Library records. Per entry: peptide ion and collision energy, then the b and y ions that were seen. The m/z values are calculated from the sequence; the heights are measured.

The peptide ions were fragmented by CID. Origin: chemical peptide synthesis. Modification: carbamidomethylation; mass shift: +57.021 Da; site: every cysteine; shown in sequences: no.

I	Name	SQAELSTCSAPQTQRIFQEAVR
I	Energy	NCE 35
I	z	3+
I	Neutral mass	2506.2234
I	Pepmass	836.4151
peak_mz,Int. [%],Ion
287.135,2.0,b3+
416.178,4.0,b4+
509.793,2.0,y8++
529.262,7.0,b5+
573.823,2.0,y9++
616.294,3.0,b6+
624.346,3.0,y10++
717.341,2.0,b7+
736.902,48.0,y12++
749.394,2.0,y6+
772.421,20.0,y13++
815.937,16.0,y14++
877.372,3.0,b8+
895.952,30.0,y15++
946.476,43.0,y16++
964.404,4.0,b9+
989.992,100.0,y17++
1017.489,3.0,b18++
1018.579,2.0,y8+
1035.441,5.0,b10+
1046.534,56.0,y18++
1111.055,35.0,y19++
1117.529,3.0,b20++
1146.638,73.0,y9+
1167.063,2.0,b21++
$$$$

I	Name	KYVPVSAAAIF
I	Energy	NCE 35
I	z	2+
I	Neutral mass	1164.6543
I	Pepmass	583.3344
peak_mz,Int. [%],Ion
166.086,3.0,y1+
279.170,19.0,y2+
350.207,2.0,y3+
373.216,12.0,b7++
391.234,53.0,b3+
408.734,13.0,b8++
421.245,5.0,y4+
444.253,46.0,b9++
488.287,3.0,b4+
492.282,14.0,y5+
500.795,100.0,b10++
579.314,2.0,y6+
674.387,4.0,b6+
678.382,1.0,y7+
745.424,11.0,b7+
775.435,51.0,y8+
816.461,10.0,b8+
874.503,2.0,y9+
887.499,64.0,b9+
1000.583,26.0,b10+
1037.567,1.0,y10+
$$$$

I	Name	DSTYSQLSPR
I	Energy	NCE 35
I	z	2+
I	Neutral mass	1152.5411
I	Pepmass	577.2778
peak_mz,Int. [%],Ion
175.119,4.8,y1+
272.172,61.9,y2+
304.114,4.8,b3+
359.204,100.0,y3+
425.725,2.4,y7++
467.177,90.5,b4+
472.288,28.6,y4+
476.248,31.0,y8++
519.764,2.4,y9++
554.209,7.1,b5+
600.346,14.3,y5+
682.268,14.3,b6+
687.378,59.5,y6+
795.352,66.7,b7+
850.442,31.0,y7+
882.384,50.0,b8+
951.489,7.1,y8+
$$$$

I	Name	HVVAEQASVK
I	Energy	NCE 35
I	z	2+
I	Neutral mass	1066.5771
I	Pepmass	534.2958
peak_mz,Int. [%],Ion
237.135,31.0,b2+
333.213,2.0,y3+
336.203,4.0,b3+
404.250,1.0,y4+
407.240,2.0,b4+
661.352,4.0,y6+
664.341,1.0,b6+
732.389,19.0,y7+
735.378,2.0,b7+
822.410,2.0,b8+
831.457,100.0,y8+
921.479,3.0,b9+
930.525,13.0,y9+
$$$$

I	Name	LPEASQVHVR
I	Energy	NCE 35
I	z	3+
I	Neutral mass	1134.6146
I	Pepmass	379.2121
peak_mz,Int. [%],Ion
211.144,3.8,b2+
363.206,3.8,y6++
398.725,5.8,y7++
411.224,5.8,b4+
463.246,32.7,y8++
511.773,100.0,y9++
$$$$

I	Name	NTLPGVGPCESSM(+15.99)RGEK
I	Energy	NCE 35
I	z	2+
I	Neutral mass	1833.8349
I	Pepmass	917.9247
peak_mz,Int. [%],Ion
329.182,2.0,b3+
470.214,1.0,y8++
489.278,1.0,y4+
582.325,2.0,b6+
598.755,2.0,y10++
627.266,4.0,y11++
636.313,1.0,y5+
639.346,1.0,b7+
676.800,2.0,y12++
705.311,3.0,y13++
723.345,3.0,y6+
753.837,100.0,y14++
780.351,3.0,b15++
810.377,27.0,y7+
844.872,7.0,b16++
860.903,6.0,y16++
896.429,10.0,b9+
939.420,1.0,y8+
1025.472,3.0,b10+
1196.503,12.0,y10+
1253.525,36.0,y11+
1352.593,1.0,y12+
1409.615,4.0,y13+
1502.673,1.0,b14+
1506.667,35.0,y14+
1619.752,1.0,y15+
1688.737,2.0,b16+
$$$$

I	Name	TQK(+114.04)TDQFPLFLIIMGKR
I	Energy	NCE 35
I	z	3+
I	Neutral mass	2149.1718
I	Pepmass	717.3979
peak_mz,Int. [%],Ion
230.114,9.0,b2+
236.629,1.0,b3++
246.142,3.0,y4++
287.153,2.0,b4++
303.214,4.0,y2+
359.226,7.0,y6++
360.235,17.0,y3+
408.696,2.0,b6++
415.768,8.0,y7++
472.251,38.0,b3+
482.230,7.0,b7++
489.302,16.0,y8++
491.276,29.0,y4+
530.757,9.0,b8++
545.844,2.0,y9++
573.299,10.0,b4+
587.299,22.0,b9++
594.370,54.0,y10++
604.360,61.0,y5+
660.833,32.0,b10++
667.904,51.0,y11++
688.326,24.0,b5+
731.934,16.0,y12++
773.917,10.0,b12++
789.447,33.0,y13++
816.385,18.0,b6+
830.528,38.0,y7+
839.971,96.0,y14++
895.979,11.0,b14++
924.490,6.0,b15++
961.040,100.0,y15++
963.453,7.0,b7+
977.596,20.0,y8+
988.537,6.0,b16++
1025.069,3.0,y16++
1060.506,4.0,b8+
1090.681,4.0,y9+
1173.590,6.0,b9+
1187.733,24.0,y10+
1320.658,2.0,b10+
1334.802,3.0,y11+
1433.742,2.0,b11+
$$$$